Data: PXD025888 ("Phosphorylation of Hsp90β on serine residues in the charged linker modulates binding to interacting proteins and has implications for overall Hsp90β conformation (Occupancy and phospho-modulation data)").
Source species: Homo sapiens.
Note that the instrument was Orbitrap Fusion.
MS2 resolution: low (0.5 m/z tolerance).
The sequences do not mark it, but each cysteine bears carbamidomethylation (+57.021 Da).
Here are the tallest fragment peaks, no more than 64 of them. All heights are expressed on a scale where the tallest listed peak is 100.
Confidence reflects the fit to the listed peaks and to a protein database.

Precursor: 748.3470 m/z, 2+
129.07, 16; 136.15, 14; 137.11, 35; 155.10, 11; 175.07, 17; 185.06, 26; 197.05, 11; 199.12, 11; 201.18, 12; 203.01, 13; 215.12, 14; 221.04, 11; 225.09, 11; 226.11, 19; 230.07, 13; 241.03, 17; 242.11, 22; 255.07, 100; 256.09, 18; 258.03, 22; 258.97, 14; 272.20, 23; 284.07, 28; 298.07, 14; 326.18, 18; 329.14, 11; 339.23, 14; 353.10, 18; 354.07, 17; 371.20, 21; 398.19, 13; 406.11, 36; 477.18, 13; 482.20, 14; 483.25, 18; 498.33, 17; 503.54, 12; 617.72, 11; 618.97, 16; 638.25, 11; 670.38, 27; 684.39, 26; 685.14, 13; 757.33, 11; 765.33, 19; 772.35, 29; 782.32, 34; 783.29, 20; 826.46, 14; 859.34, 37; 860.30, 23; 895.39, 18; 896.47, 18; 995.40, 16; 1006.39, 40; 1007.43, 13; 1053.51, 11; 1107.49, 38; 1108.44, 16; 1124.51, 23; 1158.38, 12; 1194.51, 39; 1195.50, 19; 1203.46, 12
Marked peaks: y1 (185.06), y3 (371.20), y7 (772.35), y8 (859.34), y9 (1006.39), y10 (1107.49), y11 (1194.51), b2 (203.01), y4-H2O (482.20), a2 (175.07), b3-H2O or y2 (284.07), y8+i (860.30), y9+i (1007.43), y10+i (1108.44), y11+i (1195.50)
Possible identities: {"DSVSTFSGQSESVR(+10)": "99%"}
Error: -2.1 ppm | Explained intensity: 29% | Bonds covered: 8 of 13 | Source protein: GATOR2 complex protein WDR24 (WDR24, Q96S15) | Residues: 154-167 | Species: Homo sapiens